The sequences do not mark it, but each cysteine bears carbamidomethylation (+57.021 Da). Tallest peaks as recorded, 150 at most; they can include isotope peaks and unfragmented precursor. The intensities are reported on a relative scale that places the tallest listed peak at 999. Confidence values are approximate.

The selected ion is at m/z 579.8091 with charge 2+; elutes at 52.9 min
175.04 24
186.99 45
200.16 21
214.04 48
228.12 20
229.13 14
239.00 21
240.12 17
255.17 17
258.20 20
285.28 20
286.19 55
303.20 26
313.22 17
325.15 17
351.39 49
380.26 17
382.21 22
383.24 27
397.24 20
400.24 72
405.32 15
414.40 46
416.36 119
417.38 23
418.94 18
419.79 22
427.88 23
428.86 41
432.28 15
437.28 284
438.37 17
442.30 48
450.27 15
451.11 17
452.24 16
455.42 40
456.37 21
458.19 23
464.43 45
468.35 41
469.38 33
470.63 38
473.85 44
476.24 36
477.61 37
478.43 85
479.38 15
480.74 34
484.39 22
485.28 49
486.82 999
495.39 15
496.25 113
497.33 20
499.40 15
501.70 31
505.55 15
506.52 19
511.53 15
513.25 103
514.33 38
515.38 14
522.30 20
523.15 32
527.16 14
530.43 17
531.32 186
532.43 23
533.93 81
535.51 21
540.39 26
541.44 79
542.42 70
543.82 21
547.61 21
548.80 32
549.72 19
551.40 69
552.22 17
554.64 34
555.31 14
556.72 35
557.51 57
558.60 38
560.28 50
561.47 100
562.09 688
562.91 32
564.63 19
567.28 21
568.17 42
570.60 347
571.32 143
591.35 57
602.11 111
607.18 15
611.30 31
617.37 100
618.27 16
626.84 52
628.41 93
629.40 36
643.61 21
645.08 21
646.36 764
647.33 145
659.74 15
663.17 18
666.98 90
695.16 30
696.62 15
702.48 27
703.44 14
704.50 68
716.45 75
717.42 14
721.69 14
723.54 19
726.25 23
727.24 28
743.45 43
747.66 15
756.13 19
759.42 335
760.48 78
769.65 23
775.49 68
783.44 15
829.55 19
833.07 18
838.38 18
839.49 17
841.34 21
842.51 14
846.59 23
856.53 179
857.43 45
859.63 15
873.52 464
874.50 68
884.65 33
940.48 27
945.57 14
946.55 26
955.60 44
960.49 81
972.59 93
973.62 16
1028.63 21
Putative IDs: {"GEVNIDDLKR": "99%"}
PTMs: none
Molecular formula: C48H83N15O18
Backbone bonds with an ion: 7 of 9
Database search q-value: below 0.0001
Precursor neutral mass: 1157.604 Da
Annotated peaks:
303.20 → y2
382.21 → b4-H2O
383.24 → b4-NH3
400.24 → b4
416.36 → y3
417.38 → y3+i
437.28 → y7^2
486.82 → y8^2
496.25 → b5-NH3
497.33 → b5-NH3+i
513.25 → b5
531.32 → y4
532.43 → y4+i
570.60 → prec-H2O^2
611.30 → b6-NH3
628.41 → b6 or y5-H2O
646.36 → y5
647.33 → y5+i
743.45 → b7
759.42 → y6
760.48 → y6+i
856.53 → b8 or y7-NH3
873.52 → y7
874.50 → y7+i
955.60 → y8-NH3
972.59 → y8
973.62 → y8+i

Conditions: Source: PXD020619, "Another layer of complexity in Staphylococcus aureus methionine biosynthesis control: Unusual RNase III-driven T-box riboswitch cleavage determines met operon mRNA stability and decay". Sample from Staphylococcus aureus subsp. aureus str. Newman. Enzyme used for proteolysis: trypsin. Acquired with CID fragmentation. Expect fragment mass errors of up to 0.5 m/z.